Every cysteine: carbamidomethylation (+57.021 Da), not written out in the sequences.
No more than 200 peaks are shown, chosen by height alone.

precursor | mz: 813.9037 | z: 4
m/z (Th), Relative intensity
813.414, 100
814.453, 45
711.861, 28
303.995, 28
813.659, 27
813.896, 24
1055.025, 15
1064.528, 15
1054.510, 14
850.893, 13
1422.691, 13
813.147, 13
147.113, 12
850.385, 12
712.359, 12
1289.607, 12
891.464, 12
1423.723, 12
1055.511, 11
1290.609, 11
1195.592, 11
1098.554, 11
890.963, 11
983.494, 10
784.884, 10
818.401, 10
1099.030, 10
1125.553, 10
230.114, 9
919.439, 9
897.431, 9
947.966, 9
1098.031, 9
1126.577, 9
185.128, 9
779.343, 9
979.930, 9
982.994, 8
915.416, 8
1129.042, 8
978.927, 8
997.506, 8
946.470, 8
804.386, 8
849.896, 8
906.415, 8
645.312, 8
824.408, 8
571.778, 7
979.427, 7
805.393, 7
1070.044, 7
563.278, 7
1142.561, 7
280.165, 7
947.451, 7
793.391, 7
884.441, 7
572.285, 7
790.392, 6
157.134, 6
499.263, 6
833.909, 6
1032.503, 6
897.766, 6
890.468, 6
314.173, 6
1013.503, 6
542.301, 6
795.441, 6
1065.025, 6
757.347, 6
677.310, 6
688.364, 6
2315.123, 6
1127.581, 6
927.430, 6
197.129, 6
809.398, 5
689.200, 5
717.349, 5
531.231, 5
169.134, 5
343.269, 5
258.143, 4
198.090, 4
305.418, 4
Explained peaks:
ion	m/z
y1	147.11
y8(3+)	314.17
y9	997.51
y9(2+)	499.26
y14	1422.69
y14(2+)	711.86
y16(2+)	833.91
y17(2+)	884.44
y27(3+)	946.47
b2	230.11
b11	1142.56
b11(2+)	571.78
b12	1289.61
b12(2+)	645.31
b15-H2O(2+)	784.88
precursor-H2O(4+)	809.40
internal PVTML	542.30
y14(2+) iso1	712.36
b12 iso1	1290.61
ID: TQGEDVRVEGAFPVTMLPGDGVGPELM(+15.99)HAVK
Estimated confidence: strong
Next best: none
Elemental formula: C141H226N38O46S2
Error: -3.0 ppm
Explained intensity: 20%
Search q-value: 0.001
Protein's organism: Bos taurus
Residues the ladder does not order: T1-Q2, G3-E4, D5-A11, P13-V14, M16-L17, P18-V22, P24-V30

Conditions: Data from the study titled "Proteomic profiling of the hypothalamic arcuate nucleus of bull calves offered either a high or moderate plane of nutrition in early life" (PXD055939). The biological source of the sample is Bos taurus. Tissue homogenised with beads, protein extracted and digested with the PreOmics iST kit; peptides in 3% acetonitrile/0.1% formic acid analysed by label-free nanoLC-MS/MS on an M-Class UPLC coupled to a Q Exactive HF-X; MaxQuant/Andromeda search. Cleavage enzyme: trypsin. Tandem mass spectra were obtained by HCD.